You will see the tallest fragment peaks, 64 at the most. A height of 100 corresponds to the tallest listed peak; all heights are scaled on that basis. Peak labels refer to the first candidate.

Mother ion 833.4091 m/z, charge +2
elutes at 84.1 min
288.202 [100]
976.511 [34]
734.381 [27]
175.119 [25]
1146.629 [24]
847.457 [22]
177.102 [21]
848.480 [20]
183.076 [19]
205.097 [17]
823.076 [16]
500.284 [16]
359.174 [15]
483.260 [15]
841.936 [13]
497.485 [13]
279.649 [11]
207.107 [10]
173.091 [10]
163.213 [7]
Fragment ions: y1 +R at 175.12; y2 +L at 288.20; y4 +PD at 500.28; y6 +SF at 734.38; y7 +L at 847.46; y8 +E at 976.51; y10 +GI at 1146.63; y4-17 at 483.26; b2-18 at 183.08; a2 at 173.09; internal-GF-28 at 177.10; internal-GF at 205.10
Peptide call: EAGFDGIELSFPDLR
Probability: 0.99
Runners-up: nothing close
Mass error: -0.6 ppm | Bond coverage: 7 of 14 | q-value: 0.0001 | Taxon: Madurella mycetomatis | Order not fixed by the main ion series: E1-D5, G6-I7, S10-F11, P12-D13

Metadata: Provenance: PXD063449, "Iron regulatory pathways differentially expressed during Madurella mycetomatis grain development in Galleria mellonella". The material is from Madurella mycetomatis. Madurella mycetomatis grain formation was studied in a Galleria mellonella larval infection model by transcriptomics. Conditions of this sample: strain: MM55; material: mycelia; treatment: iron limitation; time: 7 days; medium: iron-deplete yeast nitrogen base with glucose and glutamine, pH 6.5; extract: SDS lysate, FASP tryptic digest. Proteins were cut into peptides with trypsin. Instrument = Q Exactive; fragmentation = HCD.